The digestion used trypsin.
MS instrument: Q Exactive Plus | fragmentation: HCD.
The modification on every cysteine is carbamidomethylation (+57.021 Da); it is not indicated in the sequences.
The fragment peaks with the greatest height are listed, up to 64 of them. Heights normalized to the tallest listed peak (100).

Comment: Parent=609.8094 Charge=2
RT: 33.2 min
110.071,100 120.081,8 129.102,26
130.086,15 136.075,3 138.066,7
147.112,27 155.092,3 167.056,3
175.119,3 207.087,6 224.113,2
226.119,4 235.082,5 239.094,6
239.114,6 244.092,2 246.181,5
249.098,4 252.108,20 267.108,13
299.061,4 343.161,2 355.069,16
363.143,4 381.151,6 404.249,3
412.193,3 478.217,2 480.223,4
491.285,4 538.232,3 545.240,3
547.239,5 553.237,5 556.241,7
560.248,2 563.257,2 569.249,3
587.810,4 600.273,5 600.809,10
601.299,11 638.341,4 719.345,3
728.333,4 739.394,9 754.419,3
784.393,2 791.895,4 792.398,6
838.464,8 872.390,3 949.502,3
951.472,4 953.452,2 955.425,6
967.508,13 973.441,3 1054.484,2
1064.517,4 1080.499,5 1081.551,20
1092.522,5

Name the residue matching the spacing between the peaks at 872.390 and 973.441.
Between the peaks lies a gap of 101.051, matching threonine (T), for which the residue mass is 101.048.

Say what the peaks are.
imm(H) at 110.07 | imm(F) at 120.08 | y1-H2O at 129.10 | y1-NH3 at 130.09 | y1 at 147.11 | a2 at 224.11 | b2-NH3 at 235.08 | internal-NE at 244.09 | y2 at 246.18 | b2 at 252.11 | internal-NEV at 343.16 | b3-H2O at 363.14 | b3 at 381.15 | y4 at 404.25 | b9-H2O^2 at 478.22 | b4 at 480.22 | y5 at 491.29 | b5-H2O at 563.26 | precursor-H2O^2 at 600.81 | precursor-NH3^2 at 601.30 | b6 at 728.33 | y7 at 739.39 | y8 at 838.46 | b8 at 872.39 | y9-H2O at 949.50 | b9-H2O at 955.43 | y9 at 967.51 | b9 at 973.44 | b10-H2O at 1054.48 | y10-NH3 at 1064.52 | y10 at 1081.55

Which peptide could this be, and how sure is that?
HNEVTFSGTVK
Probability: 99%

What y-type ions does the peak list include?
y1, y2, y4, y5, y7, y8, y9 and y10.

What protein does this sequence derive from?
MHD domain-containing protein (AXG93_812s1230, A0A176VXX2), residues 507 to 517.